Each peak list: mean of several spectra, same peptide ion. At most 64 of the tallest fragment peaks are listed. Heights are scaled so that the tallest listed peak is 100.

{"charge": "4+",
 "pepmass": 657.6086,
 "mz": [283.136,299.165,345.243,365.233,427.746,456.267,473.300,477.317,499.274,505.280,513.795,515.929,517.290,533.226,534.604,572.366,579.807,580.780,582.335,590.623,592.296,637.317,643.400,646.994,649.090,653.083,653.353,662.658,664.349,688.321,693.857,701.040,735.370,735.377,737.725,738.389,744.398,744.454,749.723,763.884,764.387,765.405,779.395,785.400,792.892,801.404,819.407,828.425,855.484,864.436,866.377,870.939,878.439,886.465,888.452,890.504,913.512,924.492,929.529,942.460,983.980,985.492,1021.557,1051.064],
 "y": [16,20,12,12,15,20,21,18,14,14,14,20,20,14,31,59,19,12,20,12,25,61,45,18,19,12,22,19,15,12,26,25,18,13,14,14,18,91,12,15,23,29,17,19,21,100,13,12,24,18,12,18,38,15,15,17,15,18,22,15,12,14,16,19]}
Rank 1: LIHLHLYMHDITGGPGQTAVQVVK (very high)
PTMs: none
Calculated mass: 2626.4054 Da
Share of listed intensity explained: 59%
Marked peaks: 283.136 is internal-PGQ | 299.165 is internal-AVQ | 345.243 is y3 | 427.746 is y8-H2O++ | 456.267 is y4-NH3 | 473.300 is y4 | 477.317 is b4 | 505.280 is y10-NH3++ | 513.795 is y10++ | 534.604 is b14+++ | 572.366 is y5 | 579.807 is b9++ | 637.317 is b10++ | 643.400 is y6 | 653.083 is precursor-H2O++++ | 653.353 is precursor-NH3++++ | 693.857 is b11++ | 735.377 is y15++ | 744.398 is b12++ | 744.454 is y7 | 763.884 is b13-H2O++ | 764.387 is b13-H2O++ 13C | 801.404 is b14++ | 855.484 is y8-NH3 | 878.439 is b16++ | 890.504 is b7 | 929.529 is y9 | 942.460 is b17++ | 983.980 is b18-H2O++ | 1021.557 is b8

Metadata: The sample was taken from Zea mays. Fragmentation was carried out by CID.